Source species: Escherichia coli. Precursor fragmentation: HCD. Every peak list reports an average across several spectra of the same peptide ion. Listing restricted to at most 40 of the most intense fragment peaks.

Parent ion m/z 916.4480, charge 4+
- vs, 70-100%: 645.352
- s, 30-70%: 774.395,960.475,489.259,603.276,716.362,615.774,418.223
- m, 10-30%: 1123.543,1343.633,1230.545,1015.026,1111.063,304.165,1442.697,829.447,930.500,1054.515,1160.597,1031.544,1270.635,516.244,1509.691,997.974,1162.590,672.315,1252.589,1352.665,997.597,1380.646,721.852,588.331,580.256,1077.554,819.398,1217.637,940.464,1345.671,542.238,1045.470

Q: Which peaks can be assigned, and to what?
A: [(418.223, "y3"), (489.259, "y4"), (588.331, "y5"), (645.352, "y6"), (774.395, "y7"), (960.475, "y8"), (1123.543, "y9"), (1252.589, "y10"), (1380.646, "y11"), (1509.691, "y12"), (819.398, "y13^2"), (940.464, "y15^2"), (997.974, "y16^2"), (1054.515, "y17^2"), (1111.063, "y18^2"), (1160.597, "y19^2"), (1045.470, "b8"), (580.256, "b9^2"), (1230.545, "b10"), (615.774, "b10^2"), (1343.633, "b11"), (672.315, "b11^2"), (1442.697, "b12"), (721.852, "b12^2"), (1077.554, "b18^2"), (1270.635, "b21^2")]

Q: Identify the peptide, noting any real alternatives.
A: FPHDWFSQNALVLLDLEKEQEYWEGVAGWR (prob. 99%)